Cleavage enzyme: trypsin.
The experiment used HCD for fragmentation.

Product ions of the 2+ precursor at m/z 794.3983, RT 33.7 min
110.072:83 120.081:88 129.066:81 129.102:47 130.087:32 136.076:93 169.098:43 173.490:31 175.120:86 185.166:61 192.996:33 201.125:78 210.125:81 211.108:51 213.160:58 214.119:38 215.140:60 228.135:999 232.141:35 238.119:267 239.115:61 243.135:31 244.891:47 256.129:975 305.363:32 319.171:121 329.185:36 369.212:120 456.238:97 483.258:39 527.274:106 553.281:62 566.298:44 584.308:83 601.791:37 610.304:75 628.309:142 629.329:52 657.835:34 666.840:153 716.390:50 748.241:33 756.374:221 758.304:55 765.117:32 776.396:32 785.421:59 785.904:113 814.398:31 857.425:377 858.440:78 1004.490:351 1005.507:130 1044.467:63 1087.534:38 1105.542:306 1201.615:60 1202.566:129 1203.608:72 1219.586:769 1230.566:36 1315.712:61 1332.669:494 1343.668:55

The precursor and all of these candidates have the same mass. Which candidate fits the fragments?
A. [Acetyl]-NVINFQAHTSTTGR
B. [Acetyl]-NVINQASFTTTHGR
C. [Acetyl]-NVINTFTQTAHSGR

[Acetyl]-NVINTFTQTAHSGR, candidate C. Matched fragment ions of the b and y series: 12 for A, 11 for B and 19 for C.

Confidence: 99%
Annotated peaks:
| m/z | ion |
|---|---|
| 228.135 | a2 |
| 256.129 | b2 |
| 1219.586 | y11 |
| 1332.669 | y12 |
| 857.425 | y8 |
| 1004.490 | y9 |
| 1105.542 | y10 |
| 238.119 | b2-H2O |
| 756.374 | y7 |
| 666.840 | y12 2+ |
| 628.309 | y6 |
| 1202.566 | y11-NH3 |
| 319.171 | y3 |
| 369.212 | b3 |
| 527.274 | y5 |
| 456.238 | y4 |
| 120.081 | imm(F) |
| 175.120 | y1 |
| 584.308 | b5 |
| 110.072 | imm(H) |
| 129.066 | a1 |
| 610.304 | y11 2+ |
| 553.281 | y10 2+ |
| 185.166 | int VI-CO |
| 213.160 | int VI |
| 566.298 | b5-H2O |
| 483.258 | b4 |
| 1087.534 | y10-H2O |
| 601.791 | y11-NH3 2+ |
| 329.185 | int INT |
| 232.141 | y2 |
| 657.835 | y12-H2O 2+ |
| 814.398 | b7-H2O |